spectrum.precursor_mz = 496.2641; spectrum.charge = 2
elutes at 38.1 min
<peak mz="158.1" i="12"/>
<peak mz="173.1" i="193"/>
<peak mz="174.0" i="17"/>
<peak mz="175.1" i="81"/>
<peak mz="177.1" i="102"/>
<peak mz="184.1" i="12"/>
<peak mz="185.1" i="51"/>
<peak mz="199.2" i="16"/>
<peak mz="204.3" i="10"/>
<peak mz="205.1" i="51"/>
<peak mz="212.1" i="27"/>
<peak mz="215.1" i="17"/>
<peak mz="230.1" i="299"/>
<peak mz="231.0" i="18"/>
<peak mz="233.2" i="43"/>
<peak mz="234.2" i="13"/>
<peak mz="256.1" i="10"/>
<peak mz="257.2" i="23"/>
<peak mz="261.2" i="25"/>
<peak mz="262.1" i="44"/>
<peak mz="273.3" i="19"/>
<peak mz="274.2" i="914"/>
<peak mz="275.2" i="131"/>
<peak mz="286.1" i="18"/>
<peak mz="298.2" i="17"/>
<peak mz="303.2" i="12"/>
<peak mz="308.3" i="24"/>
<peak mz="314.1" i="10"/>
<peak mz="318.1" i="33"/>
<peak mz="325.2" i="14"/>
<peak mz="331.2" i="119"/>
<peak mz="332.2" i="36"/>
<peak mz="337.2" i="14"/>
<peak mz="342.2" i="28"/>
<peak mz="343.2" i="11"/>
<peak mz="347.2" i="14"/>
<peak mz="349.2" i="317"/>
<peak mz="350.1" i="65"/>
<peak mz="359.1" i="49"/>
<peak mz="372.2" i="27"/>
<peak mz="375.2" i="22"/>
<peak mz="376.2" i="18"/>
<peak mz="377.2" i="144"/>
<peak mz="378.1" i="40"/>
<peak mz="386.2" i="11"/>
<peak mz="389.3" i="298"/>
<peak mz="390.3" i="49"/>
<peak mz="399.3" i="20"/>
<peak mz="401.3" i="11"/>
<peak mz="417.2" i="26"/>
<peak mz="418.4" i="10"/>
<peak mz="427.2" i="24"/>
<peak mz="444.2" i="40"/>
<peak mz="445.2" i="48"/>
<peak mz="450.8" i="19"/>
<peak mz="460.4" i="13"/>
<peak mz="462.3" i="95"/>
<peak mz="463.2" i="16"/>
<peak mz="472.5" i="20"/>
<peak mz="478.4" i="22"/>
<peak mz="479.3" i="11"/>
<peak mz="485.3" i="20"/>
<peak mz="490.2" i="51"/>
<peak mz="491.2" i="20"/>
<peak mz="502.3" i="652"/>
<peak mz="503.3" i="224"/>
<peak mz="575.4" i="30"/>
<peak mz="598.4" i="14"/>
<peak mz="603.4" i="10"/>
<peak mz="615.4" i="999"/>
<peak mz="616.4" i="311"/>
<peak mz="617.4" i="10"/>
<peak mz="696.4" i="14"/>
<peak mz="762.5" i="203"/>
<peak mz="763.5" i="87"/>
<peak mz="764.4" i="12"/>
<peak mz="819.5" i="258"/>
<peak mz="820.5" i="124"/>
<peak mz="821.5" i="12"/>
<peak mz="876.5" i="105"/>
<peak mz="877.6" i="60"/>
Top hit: N[+0.9840]GGFLLDVR (confidence 99%)
Explained intensity: 80%
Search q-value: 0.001
Stretches of unproven order: none
Fragment ions: {"y5": 615.4, "y2": 274.2, "y4": 502.3, "a4": 349.2, "y5 M+1": 616.4, "b3": 230.1, "y3": 389.3, "y7": 819.5, "y4 M+1": 503.3, "y6": 762.5, "b2": 173.1, "b4": 377.2, "y7 M+1": 820.5, "y8": 876.5, "a5": 462.3, "y6 M+1": 763.5, "y1": 175.1, "y8 M+1": 877.6, "b5": 490.2, "y3 M+1": 390.3, "b4-H2O": 359.1, "b4 M+1": 378.1, "b3-H2O": 212.1, "y3-NH3": 372.2, "y5++": 308.3, "y2-NH3": 257.2, "y4-NH3": 485.3, "b5 M+1": 491.2}

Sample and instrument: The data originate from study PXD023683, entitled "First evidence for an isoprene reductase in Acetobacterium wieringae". Sample details: organism: enrichment culture (Acetobacterium wieringae and Comamonas sp.); material: cells; medium: H2/bicarbonate minimal medium; treatment: no isoprene; time: 10 days. enzyme=trypsin. Instrument used: Orbitrap Fusion Lumos. Fragmentation used: HCD. Fragment m/z values are accurate only to about 0.5.